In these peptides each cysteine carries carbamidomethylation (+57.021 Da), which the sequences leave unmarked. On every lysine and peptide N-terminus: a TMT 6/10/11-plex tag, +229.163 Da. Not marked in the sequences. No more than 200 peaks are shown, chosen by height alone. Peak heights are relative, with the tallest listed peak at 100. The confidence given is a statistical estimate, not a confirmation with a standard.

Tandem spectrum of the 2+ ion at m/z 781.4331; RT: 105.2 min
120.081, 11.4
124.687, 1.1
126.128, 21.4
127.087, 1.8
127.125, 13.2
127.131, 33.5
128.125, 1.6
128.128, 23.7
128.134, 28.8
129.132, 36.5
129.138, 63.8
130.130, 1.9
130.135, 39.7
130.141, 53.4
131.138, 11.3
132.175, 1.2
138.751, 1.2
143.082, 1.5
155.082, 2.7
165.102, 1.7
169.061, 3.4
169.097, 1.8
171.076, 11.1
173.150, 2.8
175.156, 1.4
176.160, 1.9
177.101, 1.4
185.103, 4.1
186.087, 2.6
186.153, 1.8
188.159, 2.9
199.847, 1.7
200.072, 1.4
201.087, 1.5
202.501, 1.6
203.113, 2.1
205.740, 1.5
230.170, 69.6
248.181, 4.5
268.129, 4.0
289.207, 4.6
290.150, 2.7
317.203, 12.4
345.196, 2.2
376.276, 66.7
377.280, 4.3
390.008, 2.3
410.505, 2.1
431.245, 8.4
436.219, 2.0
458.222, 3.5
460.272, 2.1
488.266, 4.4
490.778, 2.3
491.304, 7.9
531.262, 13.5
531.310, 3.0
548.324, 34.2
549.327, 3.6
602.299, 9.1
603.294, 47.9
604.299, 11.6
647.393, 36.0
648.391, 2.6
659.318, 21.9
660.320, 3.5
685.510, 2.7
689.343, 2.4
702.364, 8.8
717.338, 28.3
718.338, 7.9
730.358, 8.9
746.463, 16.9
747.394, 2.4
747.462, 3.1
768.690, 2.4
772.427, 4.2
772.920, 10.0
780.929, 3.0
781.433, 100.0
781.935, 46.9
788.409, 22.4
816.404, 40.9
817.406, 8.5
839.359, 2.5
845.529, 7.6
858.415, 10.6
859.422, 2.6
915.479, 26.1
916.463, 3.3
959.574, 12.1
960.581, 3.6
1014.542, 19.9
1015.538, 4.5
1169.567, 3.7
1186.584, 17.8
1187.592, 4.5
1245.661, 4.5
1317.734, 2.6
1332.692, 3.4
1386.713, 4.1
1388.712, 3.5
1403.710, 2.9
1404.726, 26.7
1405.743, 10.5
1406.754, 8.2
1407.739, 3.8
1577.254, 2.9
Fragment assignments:
* 126.13 = tag reporter
* 127.13 = tag reporter
* 127.13 = tag reporter
* 128.13 = tag reporter
* 128.13 = tag reporter
* 128.13 = tag reporter
* 129.13 = tag reporter
* 129.14 = tag reporter
* 130.13 = tag reporter
* 130.14 = tag reporter
* 130.14 = tag reporter
* 131.14 = tag reporter
* 230.17 = tag ion
* 289.21 = a1
* 317.20 = b1
* 376.28 = y1
* 377.28 = y1 iso1
* 431.25 = b2
* 460.27 = a3
* 488.27 = b3
* 491.30 = y2
* 548.32 = y3
* 549.33 = y3 iso1
* 603.29 = b4
* 604.30 = b4 iso1
* 647.39 = y4
* 648.39 = y4 iso1
* 689.34 = a5
* 717.34 = b5
* 718.34 = b5 iso1
* 746.46 = y5
* 747.46 = y5 iso1
* 772.43 = parent-H2O++
* 772.92 = parent-NH3++
* 781.43 = parent++
* 781.94 = parent++ iso1
* 788.41 = a6
* 816.40 = b6
* 817.41 = b6 iso1
* 845.53 = y6
* 915.48 = b7
* 959.57 = y7
* 960.58 = y7 iso1
* 1014.54 = b8
* 1015.54 = b8 iso1
* 1169.57 = b10-NH3
* 1186.58 = b10
* 1187.59 = b10 iso1
* 1245.66 = y10
Candidate sequences:
- SNGDNVVVGDK (confidence 0.99)
Calculated mass: 1560.8513 Da
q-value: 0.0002
Taxon: Homo sapiens

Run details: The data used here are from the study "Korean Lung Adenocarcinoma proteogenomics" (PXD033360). In terms of species, the sample is from Homo sapiens. Sample conditions: material: lung tissue; clinical group: never-smoker lung adenocarcinoma without EGFR or ALK alteration; extract: tryptic peptides, high-pH reversed-phase fraction, global proteome; fraction: 1. The protease here was trypsin. These are HCD spectra acquired on Q Exactive.